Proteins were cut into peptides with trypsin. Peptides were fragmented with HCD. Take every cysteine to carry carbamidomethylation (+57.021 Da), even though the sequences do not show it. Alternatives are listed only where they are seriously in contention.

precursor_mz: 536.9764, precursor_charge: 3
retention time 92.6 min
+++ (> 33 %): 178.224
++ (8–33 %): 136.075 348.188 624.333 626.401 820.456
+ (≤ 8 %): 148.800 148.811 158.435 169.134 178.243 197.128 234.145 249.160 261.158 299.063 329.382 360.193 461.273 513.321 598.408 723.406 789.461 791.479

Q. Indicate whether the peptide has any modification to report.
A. Nope.

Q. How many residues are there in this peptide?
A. Residues: 13.

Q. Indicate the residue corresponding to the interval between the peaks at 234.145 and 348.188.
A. Peak-to-peak difference 114.043; matches asparagine (N), residue mass 114.043.

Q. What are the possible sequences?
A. KWVVIYPVYINSK, 99%

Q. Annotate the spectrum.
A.
136.08 imm(Y)
234.15 y2
348.19 y3
360.19 int. YPV
461.27 y4
513.32 b4
598.41 a5
624.33 y5
626.40 b5
723.41 y6
789.46 b6
820.46 y7